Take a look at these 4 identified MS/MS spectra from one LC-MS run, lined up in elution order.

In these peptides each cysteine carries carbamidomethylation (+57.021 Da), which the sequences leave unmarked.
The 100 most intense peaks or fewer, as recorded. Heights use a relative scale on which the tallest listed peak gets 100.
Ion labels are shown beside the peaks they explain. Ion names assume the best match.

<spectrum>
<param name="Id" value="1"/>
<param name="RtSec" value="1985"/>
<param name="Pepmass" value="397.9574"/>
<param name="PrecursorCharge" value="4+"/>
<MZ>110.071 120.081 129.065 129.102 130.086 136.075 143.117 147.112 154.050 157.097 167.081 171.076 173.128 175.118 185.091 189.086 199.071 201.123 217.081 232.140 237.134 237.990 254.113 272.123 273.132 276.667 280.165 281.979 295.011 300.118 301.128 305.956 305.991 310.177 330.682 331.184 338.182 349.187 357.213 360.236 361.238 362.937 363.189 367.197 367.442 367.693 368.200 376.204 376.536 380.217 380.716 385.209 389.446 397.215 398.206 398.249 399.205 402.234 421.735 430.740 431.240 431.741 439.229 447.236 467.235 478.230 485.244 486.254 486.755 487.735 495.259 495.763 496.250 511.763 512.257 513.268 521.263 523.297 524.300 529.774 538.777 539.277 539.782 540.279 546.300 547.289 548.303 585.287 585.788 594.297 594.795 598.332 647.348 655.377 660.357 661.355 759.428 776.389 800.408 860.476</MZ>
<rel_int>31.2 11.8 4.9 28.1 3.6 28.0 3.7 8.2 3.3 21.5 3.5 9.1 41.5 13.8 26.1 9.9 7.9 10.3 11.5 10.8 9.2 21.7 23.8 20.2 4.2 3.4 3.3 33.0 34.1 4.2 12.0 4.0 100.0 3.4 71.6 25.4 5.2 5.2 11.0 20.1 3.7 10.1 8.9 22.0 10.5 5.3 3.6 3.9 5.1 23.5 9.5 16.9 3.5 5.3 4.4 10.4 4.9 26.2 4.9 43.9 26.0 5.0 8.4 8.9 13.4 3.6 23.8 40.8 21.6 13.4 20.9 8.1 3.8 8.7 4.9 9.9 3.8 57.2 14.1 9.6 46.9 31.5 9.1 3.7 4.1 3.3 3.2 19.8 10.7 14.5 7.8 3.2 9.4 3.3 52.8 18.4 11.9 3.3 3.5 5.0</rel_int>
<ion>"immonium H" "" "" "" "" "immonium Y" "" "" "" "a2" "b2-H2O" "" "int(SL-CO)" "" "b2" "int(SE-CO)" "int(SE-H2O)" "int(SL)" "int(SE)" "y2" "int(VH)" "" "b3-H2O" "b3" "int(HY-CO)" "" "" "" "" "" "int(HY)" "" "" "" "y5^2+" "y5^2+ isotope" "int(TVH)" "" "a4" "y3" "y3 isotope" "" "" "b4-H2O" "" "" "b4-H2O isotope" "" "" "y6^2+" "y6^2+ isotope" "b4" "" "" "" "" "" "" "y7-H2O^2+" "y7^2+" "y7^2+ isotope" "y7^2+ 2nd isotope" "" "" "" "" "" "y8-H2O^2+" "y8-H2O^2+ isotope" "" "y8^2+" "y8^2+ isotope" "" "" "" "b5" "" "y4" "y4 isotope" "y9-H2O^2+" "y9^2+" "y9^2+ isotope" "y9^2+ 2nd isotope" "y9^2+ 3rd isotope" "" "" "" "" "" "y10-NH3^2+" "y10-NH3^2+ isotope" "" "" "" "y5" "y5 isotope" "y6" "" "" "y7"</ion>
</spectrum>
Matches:
* SPSLQSETVHYKRG, probability 99%
Explained intensity: 63%
Species: Homo sapiens

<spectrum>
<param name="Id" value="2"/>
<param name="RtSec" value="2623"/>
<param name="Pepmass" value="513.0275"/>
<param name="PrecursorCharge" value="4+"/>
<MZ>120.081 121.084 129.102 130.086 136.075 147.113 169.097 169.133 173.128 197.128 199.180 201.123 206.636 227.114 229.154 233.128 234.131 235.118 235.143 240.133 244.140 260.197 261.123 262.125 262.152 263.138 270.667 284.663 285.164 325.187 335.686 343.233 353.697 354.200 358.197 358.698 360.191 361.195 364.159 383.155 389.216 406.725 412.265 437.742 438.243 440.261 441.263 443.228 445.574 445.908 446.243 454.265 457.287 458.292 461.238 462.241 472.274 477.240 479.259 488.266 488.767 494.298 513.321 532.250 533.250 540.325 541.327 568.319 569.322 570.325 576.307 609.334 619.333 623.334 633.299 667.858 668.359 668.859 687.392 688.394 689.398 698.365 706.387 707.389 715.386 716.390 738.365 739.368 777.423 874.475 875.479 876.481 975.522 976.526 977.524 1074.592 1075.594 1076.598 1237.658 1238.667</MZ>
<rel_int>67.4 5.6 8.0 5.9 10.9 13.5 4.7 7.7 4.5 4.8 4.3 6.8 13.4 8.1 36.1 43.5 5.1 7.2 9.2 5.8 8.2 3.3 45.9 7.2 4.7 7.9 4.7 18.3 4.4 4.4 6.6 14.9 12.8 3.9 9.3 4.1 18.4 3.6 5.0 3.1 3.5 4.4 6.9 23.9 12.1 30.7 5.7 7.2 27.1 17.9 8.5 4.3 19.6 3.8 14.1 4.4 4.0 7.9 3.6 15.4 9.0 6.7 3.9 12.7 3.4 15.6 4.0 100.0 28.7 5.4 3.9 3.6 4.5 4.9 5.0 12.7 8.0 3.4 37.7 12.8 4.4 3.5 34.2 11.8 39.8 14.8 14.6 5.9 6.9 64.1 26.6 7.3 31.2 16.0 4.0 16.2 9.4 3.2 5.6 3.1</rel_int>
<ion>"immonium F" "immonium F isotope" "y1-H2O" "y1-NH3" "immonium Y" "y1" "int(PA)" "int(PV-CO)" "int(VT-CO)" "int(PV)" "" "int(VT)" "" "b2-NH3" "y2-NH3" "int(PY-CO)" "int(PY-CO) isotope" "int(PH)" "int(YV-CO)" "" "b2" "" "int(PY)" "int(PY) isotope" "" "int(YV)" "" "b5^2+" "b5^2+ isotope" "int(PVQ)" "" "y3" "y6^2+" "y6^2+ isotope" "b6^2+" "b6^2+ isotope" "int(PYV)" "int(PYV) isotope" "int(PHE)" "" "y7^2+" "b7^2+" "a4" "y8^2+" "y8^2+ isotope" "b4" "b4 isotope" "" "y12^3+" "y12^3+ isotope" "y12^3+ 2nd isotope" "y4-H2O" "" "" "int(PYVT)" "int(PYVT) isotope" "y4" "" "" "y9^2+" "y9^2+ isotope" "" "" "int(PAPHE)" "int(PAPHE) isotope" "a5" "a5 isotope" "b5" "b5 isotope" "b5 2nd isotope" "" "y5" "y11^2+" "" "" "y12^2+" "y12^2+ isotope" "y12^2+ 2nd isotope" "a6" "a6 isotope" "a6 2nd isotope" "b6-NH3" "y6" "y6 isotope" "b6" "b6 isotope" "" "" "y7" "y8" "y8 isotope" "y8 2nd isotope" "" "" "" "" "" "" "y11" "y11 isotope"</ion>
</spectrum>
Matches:
* SRPVQFPYVTPAPHEPVK, probability 99%
Explained intensity: 84%
Species: Homo sapiens

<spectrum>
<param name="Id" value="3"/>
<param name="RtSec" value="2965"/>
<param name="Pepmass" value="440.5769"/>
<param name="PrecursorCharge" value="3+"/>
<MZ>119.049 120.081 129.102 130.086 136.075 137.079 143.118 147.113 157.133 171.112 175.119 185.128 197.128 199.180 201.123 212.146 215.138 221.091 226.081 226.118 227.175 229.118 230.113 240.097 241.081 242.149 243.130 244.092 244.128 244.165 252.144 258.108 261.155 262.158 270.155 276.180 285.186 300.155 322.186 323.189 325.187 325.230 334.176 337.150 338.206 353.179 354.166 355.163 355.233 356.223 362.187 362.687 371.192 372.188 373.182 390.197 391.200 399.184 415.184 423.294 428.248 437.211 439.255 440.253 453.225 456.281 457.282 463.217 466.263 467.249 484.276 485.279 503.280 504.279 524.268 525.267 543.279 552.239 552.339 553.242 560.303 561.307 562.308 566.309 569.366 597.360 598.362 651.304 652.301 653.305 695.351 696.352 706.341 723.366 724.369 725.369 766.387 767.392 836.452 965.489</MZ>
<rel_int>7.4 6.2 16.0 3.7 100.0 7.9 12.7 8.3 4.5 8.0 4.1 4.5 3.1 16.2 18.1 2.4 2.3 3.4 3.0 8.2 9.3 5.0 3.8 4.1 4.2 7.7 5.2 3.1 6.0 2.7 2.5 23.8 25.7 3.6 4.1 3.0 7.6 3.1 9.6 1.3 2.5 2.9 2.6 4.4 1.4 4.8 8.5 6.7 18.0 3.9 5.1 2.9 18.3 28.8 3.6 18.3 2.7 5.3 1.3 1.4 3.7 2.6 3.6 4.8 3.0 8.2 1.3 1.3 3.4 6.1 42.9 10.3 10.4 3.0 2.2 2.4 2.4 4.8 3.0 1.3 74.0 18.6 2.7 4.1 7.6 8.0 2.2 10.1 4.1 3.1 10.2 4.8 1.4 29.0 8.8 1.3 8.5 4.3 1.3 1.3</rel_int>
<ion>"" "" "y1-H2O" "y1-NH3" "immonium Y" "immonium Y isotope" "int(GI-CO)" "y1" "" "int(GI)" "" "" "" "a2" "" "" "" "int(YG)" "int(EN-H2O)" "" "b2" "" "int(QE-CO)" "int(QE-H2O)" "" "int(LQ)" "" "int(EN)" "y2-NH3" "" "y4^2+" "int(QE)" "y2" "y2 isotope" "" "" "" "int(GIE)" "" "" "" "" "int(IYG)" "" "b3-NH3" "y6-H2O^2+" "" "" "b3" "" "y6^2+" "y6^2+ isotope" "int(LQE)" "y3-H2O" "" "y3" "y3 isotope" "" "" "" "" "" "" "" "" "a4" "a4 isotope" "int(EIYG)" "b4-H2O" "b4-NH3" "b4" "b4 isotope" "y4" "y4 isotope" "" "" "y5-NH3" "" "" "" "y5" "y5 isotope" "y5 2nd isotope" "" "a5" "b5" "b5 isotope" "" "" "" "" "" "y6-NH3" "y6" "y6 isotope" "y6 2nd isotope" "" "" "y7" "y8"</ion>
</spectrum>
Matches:
* LLQEIYGIENK, probability 99%
Explained intensity: 73%

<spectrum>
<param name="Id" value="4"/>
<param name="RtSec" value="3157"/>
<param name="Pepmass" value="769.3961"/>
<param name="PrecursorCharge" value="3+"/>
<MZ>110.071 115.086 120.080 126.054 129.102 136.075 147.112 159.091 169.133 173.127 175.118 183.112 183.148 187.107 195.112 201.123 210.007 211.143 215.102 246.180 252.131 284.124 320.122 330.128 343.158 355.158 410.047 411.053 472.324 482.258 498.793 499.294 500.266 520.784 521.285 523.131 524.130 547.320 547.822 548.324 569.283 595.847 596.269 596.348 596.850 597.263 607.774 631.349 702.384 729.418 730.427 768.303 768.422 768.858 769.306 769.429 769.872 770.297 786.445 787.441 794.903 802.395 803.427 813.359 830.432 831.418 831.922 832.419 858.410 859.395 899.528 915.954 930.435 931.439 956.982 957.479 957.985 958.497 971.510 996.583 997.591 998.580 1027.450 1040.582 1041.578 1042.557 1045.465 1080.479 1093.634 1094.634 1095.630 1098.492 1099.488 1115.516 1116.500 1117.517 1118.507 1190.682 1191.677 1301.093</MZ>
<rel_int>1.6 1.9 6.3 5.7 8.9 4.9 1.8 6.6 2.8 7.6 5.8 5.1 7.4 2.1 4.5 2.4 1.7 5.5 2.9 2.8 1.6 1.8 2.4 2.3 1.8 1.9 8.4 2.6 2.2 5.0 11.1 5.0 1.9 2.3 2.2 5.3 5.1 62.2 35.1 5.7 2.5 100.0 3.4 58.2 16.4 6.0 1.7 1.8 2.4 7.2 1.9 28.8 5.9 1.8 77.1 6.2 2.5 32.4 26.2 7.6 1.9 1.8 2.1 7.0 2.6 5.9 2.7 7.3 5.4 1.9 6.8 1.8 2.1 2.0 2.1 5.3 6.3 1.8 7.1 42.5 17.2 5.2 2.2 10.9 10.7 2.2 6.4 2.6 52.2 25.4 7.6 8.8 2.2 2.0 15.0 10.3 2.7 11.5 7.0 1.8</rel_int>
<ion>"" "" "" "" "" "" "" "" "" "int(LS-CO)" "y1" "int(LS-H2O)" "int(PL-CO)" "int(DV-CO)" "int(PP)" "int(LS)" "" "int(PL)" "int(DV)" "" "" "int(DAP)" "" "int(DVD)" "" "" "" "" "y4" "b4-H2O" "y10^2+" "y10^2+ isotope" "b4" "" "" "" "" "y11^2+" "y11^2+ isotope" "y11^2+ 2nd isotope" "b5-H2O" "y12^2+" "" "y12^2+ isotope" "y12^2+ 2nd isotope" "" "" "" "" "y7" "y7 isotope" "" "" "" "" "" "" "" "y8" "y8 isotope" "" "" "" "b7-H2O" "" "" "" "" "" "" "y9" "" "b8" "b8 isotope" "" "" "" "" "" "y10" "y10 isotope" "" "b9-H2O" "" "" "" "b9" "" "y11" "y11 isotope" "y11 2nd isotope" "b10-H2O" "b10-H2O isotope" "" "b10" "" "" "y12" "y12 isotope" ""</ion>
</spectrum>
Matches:
* EEKLSEDVDAPPPLGGAELALR, probability 99%
Explained intensity: 63%
Species: Homo sapiens

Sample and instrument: Sample source (organism): Homo sapiens. The peptide ions were fragmented by HCD.